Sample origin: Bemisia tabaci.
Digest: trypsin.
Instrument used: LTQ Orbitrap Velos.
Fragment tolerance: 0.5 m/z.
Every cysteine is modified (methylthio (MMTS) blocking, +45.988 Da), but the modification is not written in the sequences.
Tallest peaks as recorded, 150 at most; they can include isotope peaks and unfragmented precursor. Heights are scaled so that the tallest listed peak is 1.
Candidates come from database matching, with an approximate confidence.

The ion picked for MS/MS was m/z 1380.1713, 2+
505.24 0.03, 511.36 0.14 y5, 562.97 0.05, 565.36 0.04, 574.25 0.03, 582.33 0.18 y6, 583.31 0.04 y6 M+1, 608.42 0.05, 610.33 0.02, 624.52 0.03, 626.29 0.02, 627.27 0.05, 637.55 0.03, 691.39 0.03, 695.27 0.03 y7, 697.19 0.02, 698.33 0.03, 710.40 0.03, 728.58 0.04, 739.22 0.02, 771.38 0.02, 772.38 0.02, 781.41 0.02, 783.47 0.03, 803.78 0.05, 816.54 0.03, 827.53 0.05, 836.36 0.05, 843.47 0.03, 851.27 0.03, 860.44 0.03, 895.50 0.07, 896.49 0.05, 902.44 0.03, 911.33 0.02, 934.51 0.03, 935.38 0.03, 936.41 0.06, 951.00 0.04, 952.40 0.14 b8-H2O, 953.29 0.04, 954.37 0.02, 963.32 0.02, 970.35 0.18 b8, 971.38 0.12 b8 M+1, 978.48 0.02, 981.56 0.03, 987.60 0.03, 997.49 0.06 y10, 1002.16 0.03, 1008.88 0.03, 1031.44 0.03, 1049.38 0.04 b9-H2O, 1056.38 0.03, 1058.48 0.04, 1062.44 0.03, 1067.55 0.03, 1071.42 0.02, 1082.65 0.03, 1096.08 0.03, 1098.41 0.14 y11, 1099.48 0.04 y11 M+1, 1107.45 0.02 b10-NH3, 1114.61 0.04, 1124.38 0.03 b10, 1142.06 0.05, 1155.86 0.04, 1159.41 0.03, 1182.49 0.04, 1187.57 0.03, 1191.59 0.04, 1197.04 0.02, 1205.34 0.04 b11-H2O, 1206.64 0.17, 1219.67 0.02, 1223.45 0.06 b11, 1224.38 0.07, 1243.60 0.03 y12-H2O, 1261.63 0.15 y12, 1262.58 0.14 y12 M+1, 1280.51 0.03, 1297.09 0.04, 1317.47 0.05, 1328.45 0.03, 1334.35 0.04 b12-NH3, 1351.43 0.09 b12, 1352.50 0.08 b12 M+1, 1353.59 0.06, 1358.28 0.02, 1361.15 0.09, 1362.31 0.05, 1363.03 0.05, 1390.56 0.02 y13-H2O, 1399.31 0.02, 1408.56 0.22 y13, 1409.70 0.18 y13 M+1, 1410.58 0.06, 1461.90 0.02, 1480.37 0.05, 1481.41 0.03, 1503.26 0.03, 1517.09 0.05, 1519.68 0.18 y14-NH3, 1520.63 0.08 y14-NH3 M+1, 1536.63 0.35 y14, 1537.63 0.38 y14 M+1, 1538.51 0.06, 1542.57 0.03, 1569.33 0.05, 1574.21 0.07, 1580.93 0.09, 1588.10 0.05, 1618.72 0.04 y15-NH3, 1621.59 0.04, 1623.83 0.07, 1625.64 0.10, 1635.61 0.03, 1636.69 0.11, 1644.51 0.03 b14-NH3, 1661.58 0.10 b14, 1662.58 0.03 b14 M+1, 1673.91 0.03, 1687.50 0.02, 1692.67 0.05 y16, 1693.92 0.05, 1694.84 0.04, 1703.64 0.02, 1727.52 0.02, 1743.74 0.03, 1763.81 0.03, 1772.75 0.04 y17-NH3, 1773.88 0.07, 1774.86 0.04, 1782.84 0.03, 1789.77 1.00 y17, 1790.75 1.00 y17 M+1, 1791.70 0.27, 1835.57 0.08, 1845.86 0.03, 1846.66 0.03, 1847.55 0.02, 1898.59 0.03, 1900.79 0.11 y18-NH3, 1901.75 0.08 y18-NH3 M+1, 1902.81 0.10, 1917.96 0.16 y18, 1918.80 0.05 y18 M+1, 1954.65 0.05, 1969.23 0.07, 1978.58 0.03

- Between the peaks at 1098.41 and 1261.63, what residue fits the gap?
  The observed gap, 163.22, agrees with the residue mass of tyrosine (Y), 163.06.

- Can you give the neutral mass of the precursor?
  2758.328 Da, from (m/z − 1.00728) × 2.

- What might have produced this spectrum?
  YVDTFTDQPGVQFYTTNSLAPIPGK
Confidence in the match: fairly confident

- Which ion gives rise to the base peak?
  Ion: y17. m/z: 1789.77. Corresponds to the last 17 residues (PGVQFYTTNSLAPIPGK), charge 1+.

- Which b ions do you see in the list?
  b8, b10, b11, b12 and b14.

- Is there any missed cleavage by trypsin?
  Zero missed sites.

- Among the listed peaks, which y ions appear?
  y5, y6, y7, y10, y11, y12, y13, y14, y16, y17 and y18.